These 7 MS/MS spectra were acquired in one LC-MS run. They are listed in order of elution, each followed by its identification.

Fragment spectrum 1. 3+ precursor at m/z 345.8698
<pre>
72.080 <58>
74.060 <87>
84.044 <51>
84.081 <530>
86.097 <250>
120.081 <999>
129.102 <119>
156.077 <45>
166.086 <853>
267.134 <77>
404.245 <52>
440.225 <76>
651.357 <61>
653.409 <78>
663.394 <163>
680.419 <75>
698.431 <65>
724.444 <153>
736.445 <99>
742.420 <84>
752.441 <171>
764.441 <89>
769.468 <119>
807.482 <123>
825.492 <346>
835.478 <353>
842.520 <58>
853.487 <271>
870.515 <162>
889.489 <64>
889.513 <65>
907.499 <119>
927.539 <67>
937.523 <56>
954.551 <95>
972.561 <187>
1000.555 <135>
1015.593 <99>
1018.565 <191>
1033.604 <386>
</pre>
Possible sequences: {"KGRDKLATF": "98%"}
Fragment matches: 120.081: immonium F | 166.086: y1 | 84.081: immonium K-NH3 | 853.487: b8-NH3 | 86.097: immonium L/I | 752.441: b7-NH3 | 870.515: b8 | 907.499: y8 | 769.468: b7 | 74.060: immonium T | 267.134: y2 | 440.225: b4-NH3 | 680.419: b6-H2O | 698.431: b6 | 889.489: y8-H2O | 842.520: a8

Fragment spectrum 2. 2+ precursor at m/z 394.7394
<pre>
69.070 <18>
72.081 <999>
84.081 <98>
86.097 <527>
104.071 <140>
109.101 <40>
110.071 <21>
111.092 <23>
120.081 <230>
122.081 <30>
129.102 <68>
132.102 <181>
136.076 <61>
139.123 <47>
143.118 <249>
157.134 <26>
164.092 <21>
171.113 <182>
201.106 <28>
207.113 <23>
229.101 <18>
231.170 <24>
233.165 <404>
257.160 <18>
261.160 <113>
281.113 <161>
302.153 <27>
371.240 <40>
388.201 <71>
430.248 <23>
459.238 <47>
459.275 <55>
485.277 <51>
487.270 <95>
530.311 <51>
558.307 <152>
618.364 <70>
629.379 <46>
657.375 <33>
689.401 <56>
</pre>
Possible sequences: {"VAGKMAVL": "99%"}
Fragment matches: 72.081: immonium V | 86.097: immonium L/I | 143.118: a2 | 171.113: b2 | 132.102: y1 | 558.307: b6 | 84.081: immonium K-NH3 | 487.270: b5 | 388.201: internal AGKM | 618.364: y6 | 689.401: y7 | 459.275: a5 | 530.311: a6 | 629.379: a7 | 657.375: b7 | 302.153: internal MAV | 231.170: y2 | 430.248: internal KMAV | 257.160: internal AGK

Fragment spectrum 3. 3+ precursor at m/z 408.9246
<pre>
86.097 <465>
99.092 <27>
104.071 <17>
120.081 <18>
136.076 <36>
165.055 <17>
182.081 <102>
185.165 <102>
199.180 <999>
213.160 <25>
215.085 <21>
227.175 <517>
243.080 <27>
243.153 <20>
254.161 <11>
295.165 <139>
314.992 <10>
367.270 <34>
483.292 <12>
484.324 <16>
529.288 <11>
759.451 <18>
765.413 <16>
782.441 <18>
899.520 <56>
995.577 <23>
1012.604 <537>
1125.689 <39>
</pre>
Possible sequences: {"VLPRFQPRVL": "90%"}
Fragment matches: 1012.604: y8 | 86.097: immonium L/I | 185.165: a2 | 1125.689: y9 | 213.160: b2 | 995.577: y8-NH3 | 120.081: immonium F | 782.441: internal PRFQPR | 759.451: y6 | 484.324: y4 | 529.288: internal PRFQ

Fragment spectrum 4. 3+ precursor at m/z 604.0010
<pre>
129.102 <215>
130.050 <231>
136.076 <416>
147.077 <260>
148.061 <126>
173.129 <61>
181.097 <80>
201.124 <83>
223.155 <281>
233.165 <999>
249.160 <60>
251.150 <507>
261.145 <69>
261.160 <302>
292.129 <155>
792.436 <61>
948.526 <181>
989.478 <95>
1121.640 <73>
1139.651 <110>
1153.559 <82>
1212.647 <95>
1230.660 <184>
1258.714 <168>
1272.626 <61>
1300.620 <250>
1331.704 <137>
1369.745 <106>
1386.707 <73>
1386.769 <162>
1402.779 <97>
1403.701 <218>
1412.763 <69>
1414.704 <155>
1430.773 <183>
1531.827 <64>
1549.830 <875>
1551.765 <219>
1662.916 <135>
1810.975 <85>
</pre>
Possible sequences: {"FLYQQQGRLDKLTVT": "90%"}
Fragment matches: 233.165: a2 | 1549.830: y13 | 136.076: immonium Y | 261.160: b2 | 1258.714: y11 | 1386.769: y12 | 292.129: internal YQ | 1662.916: y14 | 1369.745: y12-NH3 | 201.124: y2-H2O | 1531.827: y13-H2O

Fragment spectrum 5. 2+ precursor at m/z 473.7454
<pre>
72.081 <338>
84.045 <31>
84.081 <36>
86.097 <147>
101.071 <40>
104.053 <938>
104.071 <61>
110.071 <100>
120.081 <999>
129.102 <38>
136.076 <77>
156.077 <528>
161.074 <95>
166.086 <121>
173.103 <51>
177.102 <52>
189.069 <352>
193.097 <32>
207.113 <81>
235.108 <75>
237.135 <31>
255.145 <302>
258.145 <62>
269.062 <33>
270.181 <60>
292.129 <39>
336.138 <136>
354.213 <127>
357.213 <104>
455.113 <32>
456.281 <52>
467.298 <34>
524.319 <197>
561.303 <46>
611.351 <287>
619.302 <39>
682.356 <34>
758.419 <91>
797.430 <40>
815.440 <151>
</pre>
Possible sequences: {"MGFSGIVVH": "99%"}
Fragment matches: 120.081: immonium F | 104.053: immonium M | 156.077: y1 | 189.069: b2 | 72.081: immonium V | 255.145: y2 | 611.351: y6 | 524.319: y5 | 815.440: y8 | 86.097: immonium L/I | 336.138: b3 | 354.213: y3 | 357.213: internal SGIV | 110.071: immonium H | 161.074: a2 | 758.419: y7 | 207.113: internal FS-CO | 235.108: internal FS | 258.145: internal SGI | 270.181: internal GIV | 797.430: y8-H2O | 292.129: internal GFS | 467.298: y4 | 237.135: y2-H2O

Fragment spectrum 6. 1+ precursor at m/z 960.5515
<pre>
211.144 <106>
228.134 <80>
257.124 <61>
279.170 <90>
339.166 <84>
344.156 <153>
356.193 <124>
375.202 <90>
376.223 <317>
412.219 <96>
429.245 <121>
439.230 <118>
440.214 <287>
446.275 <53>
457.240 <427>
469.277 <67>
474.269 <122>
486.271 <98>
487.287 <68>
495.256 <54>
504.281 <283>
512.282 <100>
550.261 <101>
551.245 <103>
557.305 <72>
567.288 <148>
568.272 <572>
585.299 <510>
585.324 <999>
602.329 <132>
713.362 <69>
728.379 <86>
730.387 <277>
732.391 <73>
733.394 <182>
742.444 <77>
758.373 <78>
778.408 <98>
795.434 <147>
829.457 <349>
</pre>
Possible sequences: {"FAVGVQQVL": "99%"}
Fragment matches: 585.299: b6-NH3 | 829.457: b8 | 730.387: b7 | 602.329: b6 | 356.193: internal VQQ | 474.269: b5 | 375.202: b4 | 228.134: internal AVG | 742.444: y7 | 713.362: b7-NH3 | 487.287: y4 | 469.277: y4-H2O | 446.275: a5

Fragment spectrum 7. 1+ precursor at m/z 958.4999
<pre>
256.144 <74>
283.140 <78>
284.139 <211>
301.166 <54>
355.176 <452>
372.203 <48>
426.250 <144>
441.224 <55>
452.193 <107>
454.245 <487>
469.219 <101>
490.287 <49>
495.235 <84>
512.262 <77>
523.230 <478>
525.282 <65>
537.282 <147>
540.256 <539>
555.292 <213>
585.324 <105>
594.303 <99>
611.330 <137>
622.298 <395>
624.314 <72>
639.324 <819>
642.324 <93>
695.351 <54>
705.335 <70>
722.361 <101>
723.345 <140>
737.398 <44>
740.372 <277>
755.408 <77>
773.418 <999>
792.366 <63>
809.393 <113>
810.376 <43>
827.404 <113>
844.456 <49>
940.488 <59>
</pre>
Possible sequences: {"NAPWAVTSL": "99%"}
Fragment matches: 773.418: y7 | 639.324: b6 | 540.256: b5 | 454.245: internal PWAV | 523.230: b5-NH3 | 355.176: internal APW | 622.298: b6-NH3 | 740.372: b7 | 555.292: internal PWAVT | 284.139: internal PW | 723.345: b7-NH3 | 611.330: a6 | 827.404: b8 | 809.393: b8-H2O | 452.193: b4-NH3 | 722.361: b7-H2O | 469.219: b4 | 642.324: internal PWAVTS | 283.140: b3 | 755.408: y7-H2O | 512.262: a5 | 256.144: internal PW-CO | 940.488: parent-H2O | 441.224: a4 | 490.287: y5 | 844.456: y8 | 810.376: b8-NH3

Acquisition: The study's record names Homo sapiens and Human immunodeficiency virus 1. Experimental condition: strain: CD4.221-C*12:02; material: B lymphoblastoid cells; treatment: HIV-1 NL4-3 PolV472A infection; genotype: virus Pol V472A mutant; time: 3 days post infection; extract: HLA class I peptides (W6/32 immunoprecipitation); fraction: odd fraction pool. Enzyme field: none; sample not digested. Instrument = Q Exactive HF.